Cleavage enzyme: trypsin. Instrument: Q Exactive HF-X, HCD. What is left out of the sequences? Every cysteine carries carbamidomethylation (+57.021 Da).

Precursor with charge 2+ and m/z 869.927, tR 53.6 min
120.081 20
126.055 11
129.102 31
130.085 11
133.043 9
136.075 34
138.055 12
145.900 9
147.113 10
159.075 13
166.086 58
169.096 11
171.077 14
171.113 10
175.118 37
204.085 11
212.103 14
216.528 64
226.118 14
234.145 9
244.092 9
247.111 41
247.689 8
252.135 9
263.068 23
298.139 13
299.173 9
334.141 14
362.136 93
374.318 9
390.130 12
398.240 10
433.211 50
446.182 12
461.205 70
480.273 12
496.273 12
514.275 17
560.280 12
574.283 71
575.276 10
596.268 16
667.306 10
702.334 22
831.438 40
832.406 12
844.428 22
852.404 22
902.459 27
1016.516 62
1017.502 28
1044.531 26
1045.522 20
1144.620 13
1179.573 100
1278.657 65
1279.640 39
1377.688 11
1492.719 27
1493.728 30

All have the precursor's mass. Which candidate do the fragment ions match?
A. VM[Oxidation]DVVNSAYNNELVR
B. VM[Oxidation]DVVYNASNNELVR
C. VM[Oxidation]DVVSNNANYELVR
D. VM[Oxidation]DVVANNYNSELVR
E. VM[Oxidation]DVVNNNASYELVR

Answer: B

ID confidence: confident, 99%
What each peak is:
mz,ion
175.118,y1
831.438,y7
902.459,y8
1016.516,y9
1179.573,y10
1278.657,y11
1377.688,y12
1492.719,y13
247.111,b2
362.136,b3
461.205,b4
560.280,b5
298.139,b3-CH4SO
496.273,b5-CH4SO
334.141,a3
433.211,a4
159.075,AS internal
244.092,NE internal
263.068,M[Oxidation]D internal
136.075,imm. Y
1493.728,y13 M+1